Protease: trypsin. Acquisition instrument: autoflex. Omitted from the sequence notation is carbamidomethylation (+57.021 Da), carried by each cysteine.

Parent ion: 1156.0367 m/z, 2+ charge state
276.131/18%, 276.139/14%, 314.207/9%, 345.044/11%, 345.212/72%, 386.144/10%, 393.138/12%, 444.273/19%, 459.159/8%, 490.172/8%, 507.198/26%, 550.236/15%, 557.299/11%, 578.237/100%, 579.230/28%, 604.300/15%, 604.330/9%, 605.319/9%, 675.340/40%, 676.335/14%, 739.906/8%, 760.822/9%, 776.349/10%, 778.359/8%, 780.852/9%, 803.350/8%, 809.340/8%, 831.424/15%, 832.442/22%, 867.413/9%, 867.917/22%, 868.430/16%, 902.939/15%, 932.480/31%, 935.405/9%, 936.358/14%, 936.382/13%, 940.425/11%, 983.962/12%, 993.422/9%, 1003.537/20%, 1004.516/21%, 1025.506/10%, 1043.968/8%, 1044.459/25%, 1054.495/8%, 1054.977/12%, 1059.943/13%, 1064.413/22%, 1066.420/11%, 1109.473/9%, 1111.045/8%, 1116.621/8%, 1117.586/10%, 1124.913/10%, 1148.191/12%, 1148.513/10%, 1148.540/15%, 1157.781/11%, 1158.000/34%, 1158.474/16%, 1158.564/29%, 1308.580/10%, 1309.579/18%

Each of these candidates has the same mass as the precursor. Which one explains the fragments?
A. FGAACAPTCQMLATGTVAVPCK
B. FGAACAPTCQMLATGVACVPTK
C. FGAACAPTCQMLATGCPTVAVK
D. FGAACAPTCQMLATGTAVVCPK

B, FGAACAPTCQMLATGVACVPTK.

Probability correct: 0.99
Fragment matches: 345.21 is y3; 444.27 is y4; 604.30 is y5; 675.34 is y6; 831.42 is y8; 932.48 is y9; 1003.54 is y10; 1116.62 is y11; 867.41 is y16 2+; 902.94 is y17 2+; 276.13 is b3; 507.20 is b5; 578.24 is b6; 776.35 is b8; 936.36 is b9; 1064.41 is b10; 550.24 is a6